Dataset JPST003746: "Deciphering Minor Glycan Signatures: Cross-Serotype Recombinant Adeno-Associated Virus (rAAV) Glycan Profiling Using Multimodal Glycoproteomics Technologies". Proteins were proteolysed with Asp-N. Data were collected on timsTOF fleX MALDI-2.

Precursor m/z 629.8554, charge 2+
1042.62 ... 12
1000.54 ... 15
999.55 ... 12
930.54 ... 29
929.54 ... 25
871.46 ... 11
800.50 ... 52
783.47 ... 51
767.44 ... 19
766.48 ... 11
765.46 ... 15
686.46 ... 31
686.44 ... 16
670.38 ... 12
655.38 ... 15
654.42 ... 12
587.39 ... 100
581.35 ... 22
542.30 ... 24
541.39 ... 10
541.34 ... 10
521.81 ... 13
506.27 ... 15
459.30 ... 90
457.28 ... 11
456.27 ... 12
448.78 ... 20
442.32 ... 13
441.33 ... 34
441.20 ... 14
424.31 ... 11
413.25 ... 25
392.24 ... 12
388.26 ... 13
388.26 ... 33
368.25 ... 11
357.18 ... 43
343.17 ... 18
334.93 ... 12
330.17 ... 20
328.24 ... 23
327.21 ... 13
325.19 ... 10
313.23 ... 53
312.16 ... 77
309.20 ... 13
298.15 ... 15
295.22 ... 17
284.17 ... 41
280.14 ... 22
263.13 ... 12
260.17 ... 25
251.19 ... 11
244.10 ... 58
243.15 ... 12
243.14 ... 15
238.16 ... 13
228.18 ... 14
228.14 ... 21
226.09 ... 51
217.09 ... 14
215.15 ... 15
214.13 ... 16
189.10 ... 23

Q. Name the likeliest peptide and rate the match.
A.
#1 DTIENVKAKIQ, probability 0.99

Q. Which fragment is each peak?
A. b3 (330.17), y3 (388.26), y7-17^2+ (392.24), NVKA internal (413.25), b4-18 (441.20), y8-18^2+ (456.27), y4 (459.30), y9^2+ (521.81), y5 (587.39), y6 (686.46), y7-17 (783.47), y7 (800.50), b8 (871.46), y8 (929.54), y8 M+1 (930.54), b9 (999.55), y9 (1042.62)

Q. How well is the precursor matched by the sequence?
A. Using the theoretical m/z of 629.8537, one obtains an error of +2.7 ppm.

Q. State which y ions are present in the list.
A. y3, y4, y5, y6, y7, y8 and y9.

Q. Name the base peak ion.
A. The peak at m/z 587.39 is y5: the last 5 residues (KAKIQ), charge 1+.